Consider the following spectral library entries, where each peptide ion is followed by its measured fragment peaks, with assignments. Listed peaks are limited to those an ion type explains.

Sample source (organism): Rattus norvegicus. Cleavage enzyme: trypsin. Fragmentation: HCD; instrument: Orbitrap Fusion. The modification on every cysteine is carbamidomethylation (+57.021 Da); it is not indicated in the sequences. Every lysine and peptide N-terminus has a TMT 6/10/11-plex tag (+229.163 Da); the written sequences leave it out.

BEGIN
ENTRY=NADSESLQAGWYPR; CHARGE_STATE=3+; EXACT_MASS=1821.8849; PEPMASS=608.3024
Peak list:
- 136.076=29 immonium Y
- 158.092=17 y1-NH3
- 159.092=36 immonium W
- 175.119=49 y1
- 200.103=8 QA internal
- 230.170=84 tag ion
- 242.150=9 LQ internal
- 244.108=17 GW internal
- 255.145=75 y2-NH3
- 272.172=55 y2
- 315.145=17 AGW internal
- 344.213=23 b1
- 387.256=10 a2
- 415.251=21 b2
- 418.209=14 y3-NH3
- 435.235=33 y3
- 530.278=100 b3
- 589.316=10 a4
- 599.299=16 b4-H2O
- 617.310=51 b4
- 621.315=17 y4
- 678.336=96 y5
- 718.357=31 a5
- 728.341=9 b5-H2O
- 746.353=85 b5
- 749.373=99 y6
- 805.389=28 a6
- 815.374=98 b6-H2O
- 833.384=89 b6
- 860.406=24 y7-NH3
- 877.431=53 y7
- 918.476=14 a7
- 928.454=9 b7-H2O
- 946.467=17 b7
END
Probability correct: 99%

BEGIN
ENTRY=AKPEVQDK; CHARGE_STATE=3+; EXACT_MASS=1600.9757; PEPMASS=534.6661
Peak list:
- 230.170=100 tag ion
- 273.212=12 a1
- 301.207=18 b1
- 329.736=31 b2 2+
- 376.276=62 y1
- 442.784=58 b4 2+
- 472.766=3 y6 2+
- 491.303=22 y2
- 492.319=14 b5 2+
- 528.663=9 precursor-H2O 3+
- 556.348=14 b6 2+
- 569.257=4 PEVQD internal
- 602.336=6 y3-NH3
- 613.862=41 b7 2+
- 619.362=26 y3
- 630.471=5 a2
- 651.396=19 y7 2+
- 658.466=15 b2
- 718.431=21 y4
- 847.474=6 y5
- 884.562=9 b4
- 926.515=5 y6-H2O
- 944.526=65 y6
- 955.636=4 a5
- 983.629=5 b5
- 1111.690=3 b6
- 1226.715=3 b7
END
Probability correct: 99%

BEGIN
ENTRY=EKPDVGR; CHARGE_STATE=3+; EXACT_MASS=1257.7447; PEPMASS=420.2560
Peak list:
- 157.097=3 VG internal
- 158.092=30 y1-NH3
- 175.119=62 y1
- 185.092=3 PD-CO internal
- 213.087=20 PD internal
- 215.114=13 y2-NH3
- 230.170=88 tag ion
- 232.140=11 y2
- 312.155=7 PDV internal
- 314.182=9 y3-NH3
- 331.209=100 y3
- 358.739=21 b2 2+
- 359.213=23 b1
- 429.210=6 y4-NH3
- 446.236=6 y4
- 450.777=8 y6 2+
- 464.779=76 b4 2+
- 514.316=2 b5 2+
- 526.262=7 y5-NH3
- 543.289=17 y5
- 570.345=6 KPD internal
END
Probability correct: 99%

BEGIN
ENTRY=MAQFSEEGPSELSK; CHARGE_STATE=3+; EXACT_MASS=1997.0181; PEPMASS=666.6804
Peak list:
- 120.081=27 immonium F
- 155.081=5 GP internal
- 157.097=10 PS-CO internal
- 167.081=11 PS-H2O internal
- 185.092=8 PS internal
- 189.087=4 SE-CO internal
- 199.071=8 SE-H2O internal
- 217.082=8 SE internal
- 224.103=10 GPS-H2O internal
- 230.170=49 tag ion
- 241.082=7 EE-H2O internal
- 242.113=5 GPS internal
- 259.092=4 EE internal
- 296.124=10 PSE-H2O internal
- 314.135=8 PSE internal
- 333.216=8 a1
- 361.211=19 b1
- 371.157=2 EGPS internal
- 376.276=46 y1
- 404.254=5 a2
- 432.248=34 b2
- 445.264=4 y6 2+
- 445.298=3 y2-H2O
- 463.308=100 y2
- 532.313=12 a3
- 558.382=3 y3-H2O
- 560.307=76 b3
- 576.393=59 y3
- 679.381=16 a4
- 687.424=6 y4-H2O
- 705.435=22 y4
- 707.376=37 b4
- 766.413=7 a5
- 774.457=4 y5-H2O
- 776.397=14 b5-H2O
- 792.467=26 y5
- 794.408=28 b5
- 889.520=16 y6
- 895.456=14 a6
- 905.440=8 b6-H2O
- 923.450=35 b6
- 946.542=9 y7
- 1024.498=9 a7
- 1034.482=3 b7-H2O
- 1052.493=26 b7
- 1075.583=2 y8
- 1091.504=5 b8-H2O
- 1109.514=26 b8
END
Probability correct: 99%

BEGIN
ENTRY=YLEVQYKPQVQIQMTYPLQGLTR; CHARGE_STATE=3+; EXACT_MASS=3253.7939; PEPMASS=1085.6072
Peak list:
- 136.076=10 immonium Y
- 175.119=8 y1
- 226.118=13 PQ internal
- 230.170=100 tag ion
- 325.187=11 PQV internal
- 365.239=20 a1
- 393.234=28 b1
- 506.318=14 b2
- 574.332=7 y5
- 607.366=9 a3
- 635.361=40 b3
- 649.387=8 QYK internal
- 691.909=23 b7 2+
- 734.429=13 b4
- 784.466=11 y7
- 804.463=9 b9 2+
- 862.490=15 b5
- 918.029=10 b11 2+
- 947.531=9 y8
- 1179.623=7 y10
- 1307.675=9 y11
END
Probability correct: 99%

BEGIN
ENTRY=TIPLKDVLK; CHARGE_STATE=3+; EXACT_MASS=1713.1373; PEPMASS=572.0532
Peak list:
- 230.170=95 tag ion
- 303.223=8 a1
- 331.218=30 b1
- 376.276=27 y1
- 416.307=22 a2
- 426.292=22 b2-H2O
- 444.302=100 b2
- 489.360=12 y2
- 506.353=3 b5 2+
- 530.860=4 y5 2+
- 563.866=24 b6 2+
- 566.050=3 precursor-H2O 3+
- 568.402=2 PLK internal
- 587.403=3 y6 2+
- 588.428=15 y3
- 613.400=7 b7 2+
- 635.929=51 y7 2+
- 654.439=4 b4
- 669.941=5 b8 2+
- 683.429=10 PLKD internal
- 692.471=9 y8 2+
- 703.455=11 y4
- 782.495=3 PLKDV internal
- 895.582=3 PLKDVL internal
- 1270.849=4 y7
END
Probability correct: 99%